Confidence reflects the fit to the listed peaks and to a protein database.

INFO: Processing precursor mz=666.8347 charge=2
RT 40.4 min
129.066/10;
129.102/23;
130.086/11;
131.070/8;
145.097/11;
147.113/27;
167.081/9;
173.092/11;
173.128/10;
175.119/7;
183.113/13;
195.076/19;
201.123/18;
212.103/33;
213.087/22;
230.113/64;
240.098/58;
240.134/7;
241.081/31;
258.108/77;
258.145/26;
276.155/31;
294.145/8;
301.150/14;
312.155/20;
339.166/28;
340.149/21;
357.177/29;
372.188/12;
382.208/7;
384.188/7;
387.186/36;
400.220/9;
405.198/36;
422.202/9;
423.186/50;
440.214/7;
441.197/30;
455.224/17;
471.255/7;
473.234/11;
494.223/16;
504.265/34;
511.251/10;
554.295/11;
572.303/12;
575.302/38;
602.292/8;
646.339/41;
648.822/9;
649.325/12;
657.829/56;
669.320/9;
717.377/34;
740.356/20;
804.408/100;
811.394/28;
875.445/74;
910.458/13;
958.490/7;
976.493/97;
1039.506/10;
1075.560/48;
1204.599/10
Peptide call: QEVTASAAAVEEK
Estimated probability: 0.99
Modifications: none
Molecular formula: C55H93N15O23
Calculated monoisotopic mass: 1331.6569 Da
Error: -1.5 ppm
Protein match: Elongation factor Ts, mitochondrial (EFTS, A0A176WAV9)
Location: 972-984
Measured neutral mass: 1331.655 Da
Peak assignments:
| m/z | ion |
|---|---|
| 147.113 | y1 +K |
| 276.155 | y2 +E |
| 405.198 | y3 +E |
| 504.265 | y4 +V |
| 575.302 | y5 +A |
| 646.339 | y6 +A |
| 717.377 | y7 +A |
| 804.408 | y8 +S |
| 875.445 | y9 +A |
| 976.493 | y10 +T |
| 1075.560 | y11 +V |
| 1204.599 | y12 +E |
| 258.108 | b2 +QE |
| 357.177 | b3 +V |
| 129.102 | y1-H2O |
| 130.086 | y1-NH3 |
| 258.145 | y2-H2O |
| 387.186 | y3-H2O |
| 958.490 | y10-H2O |
| 240.098 | b2-H2O |
| 241.081 | b2-NH3 |
| 339.166 | b3-H2O |
| 340.149 | b3-NH3 |
| 440.214 | b4-H2O |
| 441.197 | b4-NH3 |
| 511.251 | b5-H2O |
| 669.320 | b7-H2O |
| 740.356 | b8-H2O |
| 811.394 | b9-H2O |
| 910.458 | b10-H2O |
| 1039.506 | b11-H2O |
| 230.113 | a2 |
| 657.829 | p-H2O++ |
| 145.097 | int. TA-CO |
| 173.092 | int. TA |
| 173.128 | int. VT-CO |
| 183.113 | int. VT-H2O |
| 201.123 | int. VT |
| 301.150 | int. ASAA |

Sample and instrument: Sampled organism(s): Marchantia polymorpha. Enzyme: trypsin. The fragmentation method was HCD, and the measurements were made on Orbitrap Exploris 480.